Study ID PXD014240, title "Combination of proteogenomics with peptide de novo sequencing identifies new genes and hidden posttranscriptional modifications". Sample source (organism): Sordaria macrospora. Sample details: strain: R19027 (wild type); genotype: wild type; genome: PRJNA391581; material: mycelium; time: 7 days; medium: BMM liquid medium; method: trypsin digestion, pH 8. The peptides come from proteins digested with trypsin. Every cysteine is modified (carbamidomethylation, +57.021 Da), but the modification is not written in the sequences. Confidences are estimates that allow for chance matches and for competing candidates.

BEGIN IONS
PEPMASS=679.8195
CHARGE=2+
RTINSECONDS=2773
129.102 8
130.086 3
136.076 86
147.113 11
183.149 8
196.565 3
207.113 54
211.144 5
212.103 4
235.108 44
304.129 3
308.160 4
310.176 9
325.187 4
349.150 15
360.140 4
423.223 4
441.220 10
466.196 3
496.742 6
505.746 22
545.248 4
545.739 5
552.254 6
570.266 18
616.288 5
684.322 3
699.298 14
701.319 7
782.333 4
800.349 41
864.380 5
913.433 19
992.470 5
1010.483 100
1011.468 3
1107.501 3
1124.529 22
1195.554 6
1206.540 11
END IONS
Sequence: YANPLTEEMYK [confident, 99%]
Modifications: none; Monoisotopic mass: 1357.6224 Da; Mass error: +1.5 ppm; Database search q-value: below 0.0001; Source protein: Ferrochelatase (SMACR_00926, A0A8S8ZUQ3); Taxon: Sordaria macrospora; Stretches of unproven order: Y1-A2
Labelled peaks: 1010.483 [y8], 136.076 [Imm-Y], 207.113 [a2], 235.108 [b2], 800.349 [y6], 1124.529 [y9], 505.746 [y8²⁺], 913.433 [y7], 349.150 [b3], 699.298 [y5], 147.113 [y1], 441.220 [y3], 310.176 [y2], 183.149 [internal PL-CO], 129.102 [y1-H2O], 701.319 [internal PLTEEM], 496.742 [y8-H2O²⁺], 552.254 [y4-H2O], 992.470 [y8-H2O], 211.144 [internal PL], 360.140 [internal TEE], 325.187 [internal NPL], 212.103 [internal NP], 782.333 [y6-H2O], 130.086 [y1-NH3], 1107.501 [y9-NH3]